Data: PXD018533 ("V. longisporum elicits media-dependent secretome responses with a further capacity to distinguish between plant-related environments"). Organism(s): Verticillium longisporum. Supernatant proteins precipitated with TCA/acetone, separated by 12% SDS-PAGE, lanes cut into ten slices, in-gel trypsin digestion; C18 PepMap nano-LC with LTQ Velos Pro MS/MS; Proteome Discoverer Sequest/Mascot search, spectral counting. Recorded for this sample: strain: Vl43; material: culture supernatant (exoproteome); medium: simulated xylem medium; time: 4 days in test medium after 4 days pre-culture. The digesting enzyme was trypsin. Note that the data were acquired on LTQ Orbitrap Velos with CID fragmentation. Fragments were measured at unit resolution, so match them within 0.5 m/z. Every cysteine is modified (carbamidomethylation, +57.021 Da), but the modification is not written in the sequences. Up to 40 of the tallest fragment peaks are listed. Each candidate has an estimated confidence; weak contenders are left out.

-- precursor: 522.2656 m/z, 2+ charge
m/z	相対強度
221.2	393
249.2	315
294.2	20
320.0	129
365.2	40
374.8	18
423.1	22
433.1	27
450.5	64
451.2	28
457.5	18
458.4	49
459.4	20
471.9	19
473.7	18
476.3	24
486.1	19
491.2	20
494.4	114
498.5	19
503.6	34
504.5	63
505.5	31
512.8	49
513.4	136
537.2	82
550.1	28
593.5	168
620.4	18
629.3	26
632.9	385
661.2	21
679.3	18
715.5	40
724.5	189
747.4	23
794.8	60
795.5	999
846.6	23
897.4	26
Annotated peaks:
- a2, 221.2
- b2, 249.2
- y2, 294.2
- b3, 320.0
- y3, 365.2
- b4-H2O, 433.1
- b4, 451.2
- y4-H2O, 476.3
- y4, 494.4
- p-H2O++, 513.4
- b5, 550.1
- y5, 593.5
- b6-H2O, 661.2
- b6, 679.3
- y6, 724.5
- y7, 795.5
- b8, 897.4
Matches:
1) TFAMVEAFK, 0.99
Molecular formula: C49H74N10O13S
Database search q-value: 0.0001
Observed mass: 1042.517 Da
Residues the ladder does not order: T1-F2